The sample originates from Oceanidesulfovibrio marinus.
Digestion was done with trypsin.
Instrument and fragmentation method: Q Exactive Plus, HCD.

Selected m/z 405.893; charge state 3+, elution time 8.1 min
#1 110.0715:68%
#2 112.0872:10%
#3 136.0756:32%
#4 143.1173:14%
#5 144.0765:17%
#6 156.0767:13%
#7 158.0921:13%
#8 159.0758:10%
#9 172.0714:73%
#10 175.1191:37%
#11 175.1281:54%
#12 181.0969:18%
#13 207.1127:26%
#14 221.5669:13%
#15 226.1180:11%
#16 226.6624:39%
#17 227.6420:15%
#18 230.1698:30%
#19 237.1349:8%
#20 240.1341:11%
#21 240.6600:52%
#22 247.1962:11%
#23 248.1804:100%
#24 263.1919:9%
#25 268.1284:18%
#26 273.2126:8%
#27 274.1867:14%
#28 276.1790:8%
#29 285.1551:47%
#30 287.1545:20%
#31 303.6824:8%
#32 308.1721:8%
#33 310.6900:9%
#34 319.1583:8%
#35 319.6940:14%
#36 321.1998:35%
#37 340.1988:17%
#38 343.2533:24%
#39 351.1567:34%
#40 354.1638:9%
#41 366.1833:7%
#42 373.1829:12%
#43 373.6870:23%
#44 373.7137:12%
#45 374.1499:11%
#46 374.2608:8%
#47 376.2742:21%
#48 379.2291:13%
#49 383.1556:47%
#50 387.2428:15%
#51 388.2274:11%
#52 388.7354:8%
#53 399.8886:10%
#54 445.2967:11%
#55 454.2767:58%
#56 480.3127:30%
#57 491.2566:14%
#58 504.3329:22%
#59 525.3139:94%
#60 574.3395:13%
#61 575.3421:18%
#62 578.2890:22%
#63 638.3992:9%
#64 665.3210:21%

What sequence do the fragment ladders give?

With a charge of 3+, the precursor at m/z 405.893 amounts to 1214.657 Da as a neutral molecule.

Start at 19.018 (water plus a proton) and follow the y series from the C-terminus:
y1 175.1191: +156.1013 = R
y 491.2566: +316.1375 = a gap consistent with C(+57.02) + R
y 578.2890: +87.0324 = S
y 665.3210: +87.0320 = S
Subtracting the last y ion from MH+: 550.34 = unidentified residues

b series, read from the N-terminus, starting from a proton (1.007):
b1 343.2533: +342.2460 = L/I with the terminal +229.16
b2 480.3127: +137.0594 = H

From b 480.3127, y 665.3210 and the neutral mass: 71.04 = A

Reading, N- to C-terminus: [+229.1629]-LHASS<316.1375>R (unresolved stretches are given as masses). Any L could be I.

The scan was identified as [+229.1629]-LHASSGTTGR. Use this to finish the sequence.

GTTG weighs 316.138, for the gap of 316.1375.
Its calculated mass is 1214.657 Da, and the precursor gives 1214.657.

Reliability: 0.99
Explained peaks: 110.0715 = H immonium; 240.6600 = b(2)++; 175.1191 = y(1); 480.3127 = b(2); 230.1698 = cleaved tag; 343.2533 = b(1); 578.2890 = y(6); 665.3210 = y(7); 491.2566 = y(5); 319.6940 = b(4)++; 158.0921 = y(1)-NH3; 399.8886 = precursor-H2O+++; 112.0872 = R-NH3 immonium; 310.6900 = b(4)-H2O++; 276.1790 = b(3)++